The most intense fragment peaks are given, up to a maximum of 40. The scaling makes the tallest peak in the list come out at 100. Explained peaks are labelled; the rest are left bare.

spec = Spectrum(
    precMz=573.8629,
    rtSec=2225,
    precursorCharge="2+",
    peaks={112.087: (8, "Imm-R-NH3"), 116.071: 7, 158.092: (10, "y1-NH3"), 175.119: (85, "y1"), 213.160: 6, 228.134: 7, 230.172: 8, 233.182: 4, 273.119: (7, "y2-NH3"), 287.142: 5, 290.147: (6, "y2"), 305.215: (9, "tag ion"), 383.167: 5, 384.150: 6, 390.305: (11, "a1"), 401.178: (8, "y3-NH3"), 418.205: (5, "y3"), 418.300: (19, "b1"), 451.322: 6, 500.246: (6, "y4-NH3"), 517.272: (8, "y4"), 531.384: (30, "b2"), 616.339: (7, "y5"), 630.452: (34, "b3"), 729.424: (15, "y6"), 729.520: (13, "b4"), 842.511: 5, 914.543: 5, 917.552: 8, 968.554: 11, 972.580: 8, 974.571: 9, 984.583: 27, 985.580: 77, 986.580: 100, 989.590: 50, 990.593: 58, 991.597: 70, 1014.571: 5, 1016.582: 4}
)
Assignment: (tmtpro)-ILVVQDR
Confidence: 99%
Next best: nothing close
PTMs: a TMTpro tag on the N-terminus; Theoretical neutral mass: 1145.7093 Da; Precursor error: +1.7 ppm; Matched intensity: 36%; Cleavages seen: 6 of 6; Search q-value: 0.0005; Organism: Homo sapiens; Measured neutral mass: 1145.711 Da

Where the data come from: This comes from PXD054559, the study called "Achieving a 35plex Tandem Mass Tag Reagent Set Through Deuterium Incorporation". Source species: Homo sapiens. Protease for the digest: trypsin. Frag. method: HCD.